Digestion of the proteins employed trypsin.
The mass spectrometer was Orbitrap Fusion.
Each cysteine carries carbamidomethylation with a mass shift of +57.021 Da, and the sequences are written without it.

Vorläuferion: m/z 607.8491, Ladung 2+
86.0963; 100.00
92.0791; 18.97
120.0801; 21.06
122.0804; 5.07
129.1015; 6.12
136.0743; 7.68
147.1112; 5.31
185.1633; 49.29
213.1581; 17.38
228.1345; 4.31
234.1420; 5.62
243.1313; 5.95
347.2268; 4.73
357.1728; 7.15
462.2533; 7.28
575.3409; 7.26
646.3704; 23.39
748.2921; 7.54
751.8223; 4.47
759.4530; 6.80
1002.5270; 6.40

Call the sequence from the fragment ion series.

The precursor m/z of 607.8491 at charge 2+ translates to a neutral mass of 1213.684 Da.

Reading the y ions from the C-terminus, with water plus a proton (19.018) as the start:
y1 147.1112: +128.0934 = K
y2 234.1420: +87.0308 = S
y3 347.2268: +113.0848 = L/I
y4 462.2533: +115.0265 = D
y5 575.3409: +113.0876 = L/I
y6 646.3704: +71.0295 = A
y7 759.4530: +113.0826 = L/I
y9 1002.5270: +243.0740 = possibly D + Q, or E + N
Interval from the last y ion to the full peptide (MH+): 212.16 = possibly L/I + V

These singly charged ions give only part of the sequence: (212.16 Da)(243.0740 Da)LALDLSK. Mass does not tell L from I, so L stands for either.

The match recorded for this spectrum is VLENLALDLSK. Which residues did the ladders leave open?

VL weighs 212.152, for the gap of 212.16.
EN weighs 243.086, for the gap of 243.0740.
Whole peptide: calculated 1213.692 Da, measured 1213.684.

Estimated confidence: 90%
Fragment assignments: 147.1112: y1; 234.1420: y2; 347.2268: y3; 462.2533: y4; 575.3409: y5; 646.3704: y6; 759.4530: y7; 1002.5270: y9; 213.1581: b2; 129.1015: y1-H2O; 185.1633: a2; 243.1313: int. LE; 357.1728: int. LEN; 86.0963: L/I immonium